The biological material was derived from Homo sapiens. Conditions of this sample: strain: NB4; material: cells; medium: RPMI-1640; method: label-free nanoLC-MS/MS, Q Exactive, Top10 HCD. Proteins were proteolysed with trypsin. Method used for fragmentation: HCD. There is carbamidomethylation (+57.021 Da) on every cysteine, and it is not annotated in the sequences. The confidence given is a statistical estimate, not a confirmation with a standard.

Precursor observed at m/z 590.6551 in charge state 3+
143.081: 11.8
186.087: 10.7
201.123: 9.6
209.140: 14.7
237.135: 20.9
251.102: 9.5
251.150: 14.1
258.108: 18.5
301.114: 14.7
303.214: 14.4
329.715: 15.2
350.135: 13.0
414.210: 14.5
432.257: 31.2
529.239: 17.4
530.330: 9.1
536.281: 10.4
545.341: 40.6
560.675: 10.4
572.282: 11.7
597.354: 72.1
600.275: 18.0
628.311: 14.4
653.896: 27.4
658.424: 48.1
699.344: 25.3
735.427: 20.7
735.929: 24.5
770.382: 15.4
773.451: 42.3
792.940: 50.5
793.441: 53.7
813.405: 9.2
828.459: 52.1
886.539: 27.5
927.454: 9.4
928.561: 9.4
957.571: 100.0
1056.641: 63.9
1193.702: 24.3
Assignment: (+43.01)-AADYLHVALDLLERK [very high]
Matched intensity: 81% | Bond coverage: 13 of 14 | Protein: Myeloperoxidase (MPO, P05164)
Identified fragments:
- 186.087: b2
- 209.140: internal HV-CO
- 237.135: internal HV
- 251.150: internal LH
- 301.114: b3
- 303.214: y2
- 329.715: y5^2
- 350.135: internal ADY
- 414.210: internal YLH
- 432.257: y3
- 529.239: internal DYLH
- 545.341: y4
- 597.354: y10^2
- 653.896: y11^2
- 658.424: y5
- 735.427: y12^2
- 735.929: y12^2 13C
- 773.451: y6
- 792.940: y13^2
- 793.441: y13^2 13C
- 828.459: y14^2
- 886.539: y7
- 957.571: y8
- 1056.641: y9
- 1193.702: y10